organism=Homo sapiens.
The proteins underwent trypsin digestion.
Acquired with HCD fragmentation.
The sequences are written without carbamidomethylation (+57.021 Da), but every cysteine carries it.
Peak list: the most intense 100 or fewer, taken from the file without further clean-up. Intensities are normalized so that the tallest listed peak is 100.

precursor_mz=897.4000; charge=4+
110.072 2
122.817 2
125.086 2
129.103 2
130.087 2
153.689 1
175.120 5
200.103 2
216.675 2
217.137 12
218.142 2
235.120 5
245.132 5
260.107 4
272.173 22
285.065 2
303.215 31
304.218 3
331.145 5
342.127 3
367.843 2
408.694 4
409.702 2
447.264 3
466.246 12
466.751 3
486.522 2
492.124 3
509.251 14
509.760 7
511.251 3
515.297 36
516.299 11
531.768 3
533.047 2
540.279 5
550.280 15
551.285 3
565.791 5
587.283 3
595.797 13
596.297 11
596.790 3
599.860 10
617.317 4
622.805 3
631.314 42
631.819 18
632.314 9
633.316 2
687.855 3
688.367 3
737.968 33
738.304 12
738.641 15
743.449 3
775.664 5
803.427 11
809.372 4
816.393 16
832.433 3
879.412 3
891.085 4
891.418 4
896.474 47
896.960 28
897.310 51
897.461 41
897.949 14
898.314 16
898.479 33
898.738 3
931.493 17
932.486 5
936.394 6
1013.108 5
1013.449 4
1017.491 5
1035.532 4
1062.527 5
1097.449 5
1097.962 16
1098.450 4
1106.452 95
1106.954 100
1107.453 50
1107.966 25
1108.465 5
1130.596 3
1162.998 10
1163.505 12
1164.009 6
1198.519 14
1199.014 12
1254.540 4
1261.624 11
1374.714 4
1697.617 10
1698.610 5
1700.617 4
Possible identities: {"MLPHAPGVQMQAIPEDAVHEDSGDEDGEDPDKR picked at isotope +1": 0.90}
Modified residues: none; Theoretical neutral mass: 3584.5784 Da; Cleavages seen: 12 of 32; Protein match: Histone deacetylase 2 (HDAC2, Q92769); Measured neutral mass: 3585.571 Da (M+1 peak); Order not shown by the fragments: M1-L2, P3-A5, P6-V8, P14-D26, G27-D29, P30-D31
Explained peaks: 1106.954 -> y20(2+) M+1, 1106.452 -> y20(2+), 1107.453 -> y20(2+) M+2, 631.314 -> b12(2+), 515.297 -> y4, 737.968 -> y20(3+), 303.215 -> y2, 631.819 -> b12(2+) M+1, 931.493 -> b9, 816.393 -> y7, 550.280 -> b5, 738.641 -> y20(3+) M+2, 1198.519 -> y22(2+), 595.797 -> b11(2+), 738.304 -> y20(3+) M+1, 1199.014 -> y22(2+) M+1, 466.246 -> b9(2+), 217.137 -> a2, 1163.505 -> y21(2+) M+1, 803.427 -> b8, 596.297 -> b11(2+) M+1, 1261.624 -> b12, 516.299 -> y4 M+1, 1162.998 -> y21(2+), 1164.009 -> y21(2+) M+2, 245.132 -> b2, 775.664 -> y21(3+), 1097.449 -> y20-18(2+), 1062.527 -> b10, 331.145 -> internal MQA, 235.120 -> internal PH, 175.120 -> y1, 1374.714 -> b13, 408.694 -> y7(2+), 260.107 -> internal QM, 622.805 -> b12-17(2+), 551.285 -> b5 M+1, 687.855 -> b13(2+), 587.283 -> b11-17(2+), 531.768 -> b10(2+), 466.751 -> b9(2+) M+1, 304.218 -> y2 M+1, 218.142 -> a2 M+1, 110.072 -> H immonium, 200.103 -> internal QA